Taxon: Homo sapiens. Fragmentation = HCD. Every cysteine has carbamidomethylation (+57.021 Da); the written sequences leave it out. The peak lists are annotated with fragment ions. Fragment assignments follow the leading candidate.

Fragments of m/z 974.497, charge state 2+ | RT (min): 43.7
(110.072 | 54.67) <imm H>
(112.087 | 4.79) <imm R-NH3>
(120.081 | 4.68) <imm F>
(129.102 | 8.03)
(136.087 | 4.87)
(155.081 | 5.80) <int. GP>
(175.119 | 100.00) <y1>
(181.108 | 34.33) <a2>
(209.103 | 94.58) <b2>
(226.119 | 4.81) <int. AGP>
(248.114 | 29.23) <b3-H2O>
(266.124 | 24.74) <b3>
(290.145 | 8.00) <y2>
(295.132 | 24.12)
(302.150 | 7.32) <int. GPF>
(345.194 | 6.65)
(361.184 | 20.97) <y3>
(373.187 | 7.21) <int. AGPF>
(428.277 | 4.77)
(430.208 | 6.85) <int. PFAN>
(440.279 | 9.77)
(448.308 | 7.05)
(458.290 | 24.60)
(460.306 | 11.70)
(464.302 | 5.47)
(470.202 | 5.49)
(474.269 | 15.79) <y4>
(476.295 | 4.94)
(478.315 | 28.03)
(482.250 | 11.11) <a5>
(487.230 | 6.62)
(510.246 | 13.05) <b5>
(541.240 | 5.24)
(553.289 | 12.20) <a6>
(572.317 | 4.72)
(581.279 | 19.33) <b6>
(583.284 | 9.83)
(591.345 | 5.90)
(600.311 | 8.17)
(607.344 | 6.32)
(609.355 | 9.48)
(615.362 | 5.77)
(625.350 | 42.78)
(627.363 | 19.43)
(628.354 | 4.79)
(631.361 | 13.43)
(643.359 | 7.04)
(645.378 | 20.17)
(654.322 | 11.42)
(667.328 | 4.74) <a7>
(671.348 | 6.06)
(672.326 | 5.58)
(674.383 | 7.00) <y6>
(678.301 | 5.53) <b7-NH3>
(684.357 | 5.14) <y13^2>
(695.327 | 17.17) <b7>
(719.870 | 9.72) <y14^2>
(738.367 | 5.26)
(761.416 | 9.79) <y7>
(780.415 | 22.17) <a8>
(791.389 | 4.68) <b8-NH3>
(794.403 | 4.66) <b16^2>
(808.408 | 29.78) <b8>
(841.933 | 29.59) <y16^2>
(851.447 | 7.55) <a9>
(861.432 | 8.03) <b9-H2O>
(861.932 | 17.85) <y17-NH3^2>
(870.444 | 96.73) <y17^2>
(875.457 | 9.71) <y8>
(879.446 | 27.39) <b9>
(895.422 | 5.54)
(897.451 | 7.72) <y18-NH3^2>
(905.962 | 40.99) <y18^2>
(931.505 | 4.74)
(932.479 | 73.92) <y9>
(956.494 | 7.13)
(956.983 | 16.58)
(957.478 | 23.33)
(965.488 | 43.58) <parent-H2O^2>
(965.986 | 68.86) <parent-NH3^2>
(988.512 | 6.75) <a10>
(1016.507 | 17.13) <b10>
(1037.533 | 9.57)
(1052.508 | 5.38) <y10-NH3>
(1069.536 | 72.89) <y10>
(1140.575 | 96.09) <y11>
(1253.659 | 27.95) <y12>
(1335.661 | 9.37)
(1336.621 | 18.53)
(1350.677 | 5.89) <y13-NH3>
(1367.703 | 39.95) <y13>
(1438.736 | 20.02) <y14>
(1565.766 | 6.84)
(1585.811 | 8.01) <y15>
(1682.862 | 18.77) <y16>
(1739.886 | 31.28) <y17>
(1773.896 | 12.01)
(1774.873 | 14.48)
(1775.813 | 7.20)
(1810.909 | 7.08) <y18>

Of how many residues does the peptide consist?
19 residues long.

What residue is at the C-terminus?
Arginine, i.e. R.

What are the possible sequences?
HAGPFANIAHGNSSIIADR, secure, 99%